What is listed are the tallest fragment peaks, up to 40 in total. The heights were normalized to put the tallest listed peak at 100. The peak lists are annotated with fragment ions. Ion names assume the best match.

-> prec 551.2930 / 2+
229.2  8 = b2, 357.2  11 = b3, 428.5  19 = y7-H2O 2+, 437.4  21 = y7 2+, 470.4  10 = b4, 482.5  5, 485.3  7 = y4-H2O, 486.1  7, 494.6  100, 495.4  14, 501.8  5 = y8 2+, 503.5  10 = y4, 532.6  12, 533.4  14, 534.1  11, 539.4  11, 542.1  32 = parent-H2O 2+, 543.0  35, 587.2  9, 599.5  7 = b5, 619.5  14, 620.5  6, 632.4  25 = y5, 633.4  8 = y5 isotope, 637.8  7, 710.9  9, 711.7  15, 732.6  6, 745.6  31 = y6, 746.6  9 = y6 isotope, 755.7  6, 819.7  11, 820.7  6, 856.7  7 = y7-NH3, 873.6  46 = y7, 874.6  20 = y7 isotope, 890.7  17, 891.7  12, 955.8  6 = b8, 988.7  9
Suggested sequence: VEQLEENLK [high]
Calculated mass: 1100.5714 Da
Intensity explained: 46%
Bond coverage: 6 of 8
Measured neutral mass: 1100.571 Da

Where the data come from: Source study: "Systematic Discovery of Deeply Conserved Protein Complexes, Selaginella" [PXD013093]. Organism of origin: Selaginella moellendorffii. Experimental condition: run type: fraction series; material: green tissue; extract: native protein extract, size exclusion chromatography; fraction: SEC fraction 03. Enzyme used for proteolysis: trypsin. Instrument used: Orbitrap Fusion Lumos. The fragment scans are low resolution (about ±0.5 m/z).